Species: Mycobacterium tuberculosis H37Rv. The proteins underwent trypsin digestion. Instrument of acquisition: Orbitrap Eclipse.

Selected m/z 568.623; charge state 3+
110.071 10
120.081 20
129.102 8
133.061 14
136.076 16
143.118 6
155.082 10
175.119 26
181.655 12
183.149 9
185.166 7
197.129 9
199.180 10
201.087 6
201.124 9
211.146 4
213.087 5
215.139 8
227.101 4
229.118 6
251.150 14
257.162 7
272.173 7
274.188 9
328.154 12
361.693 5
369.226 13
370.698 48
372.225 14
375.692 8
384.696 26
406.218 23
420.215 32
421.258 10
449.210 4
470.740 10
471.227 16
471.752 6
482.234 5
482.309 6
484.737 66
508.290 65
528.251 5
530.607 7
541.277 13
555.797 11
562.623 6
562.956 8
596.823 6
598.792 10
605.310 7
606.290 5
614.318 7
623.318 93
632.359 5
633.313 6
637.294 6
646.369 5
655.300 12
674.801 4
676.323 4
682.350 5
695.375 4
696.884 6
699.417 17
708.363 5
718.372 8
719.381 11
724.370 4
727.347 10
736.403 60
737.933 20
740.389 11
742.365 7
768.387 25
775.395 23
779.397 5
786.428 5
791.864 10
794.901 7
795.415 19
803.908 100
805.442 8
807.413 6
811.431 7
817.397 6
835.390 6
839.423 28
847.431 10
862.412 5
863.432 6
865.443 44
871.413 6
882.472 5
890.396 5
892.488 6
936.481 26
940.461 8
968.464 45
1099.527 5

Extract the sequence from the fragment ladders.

Precursor m/z = 568.623, charge = 3+, neutral mass = 1702.847 Da.

y series, C-terminal residue first, counted from water plus a proton (19.018):
y1 175.119: +156.101 = R
y2 274.188: +99.069 = V
y3 421.258: +147.070 = F
y4 508.290: +87.032 = S
y5 623.318: +115.028 = D
y6 736.403: +113.085 = L/I
y7 865.443: +129.040 = E
y8 936.481: +71.038 = A
Gap from the last y ion to MH+: 767.37 = unidentified residues

b ions, from the N-terminus, starting at a proton (1.007):
b2 155.082: +154.075 = a gap that could be G + P
b? 655.300: +500.218 = unidentified residues
b? 768.387: +113.087 = L/I
b? 839.423: +71.036 = A
b? 968.464: +129.041 = E

Combined: <154.075><500.218>LAELDSFVR. These steps give only the mass of each gap. I and L are not distinguished.

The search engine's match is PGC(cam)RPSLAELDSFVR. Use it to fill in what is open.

PG weighs 154.074, for the gap of 154.075.
C(cam)RPS weighs 500.217, for the gap of 500.218.
The peptide's calculated mass is 1702.846 Da.

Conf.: 0.99
Peak identities: 120.081 is immonium F, 155.082 is b2, 175.119 is y1, 201.087 is internal AE, 201.124 is internal SL, 229.118 is internal LD, 257.162 is y2-NH3, 274.188 is y2, 328.154 is b6++, 375.692 is b7-H2O++, 384.696 is b7++, 420.215 is b8++, 421.258 is y3, 484.737 is b9++, 508.290 is y4, 541.277 is b10++, 562.623 is prec-H2O+++, 562.956 is prec-H2O+++ M+1, 598.792 is b11++, 605.310 is y5-H2O, 606.290 is y5-NH3, 623.318 is y5, 637.294 is b6-H2O, 655.300 is b6, 695.375 is y12++, 719.381 is y6-NH3, 736.403 is y6, 740.389 is a7, 768.387 is b7, 775.395 is y13++, 794.901 is y14-H2O++, 803.908 is y14++, 811.431 is a8, 839.423 is b8, 847.431 is y7-H2O, 865.443 is y7, 936.481 is y8, 968.464 is b9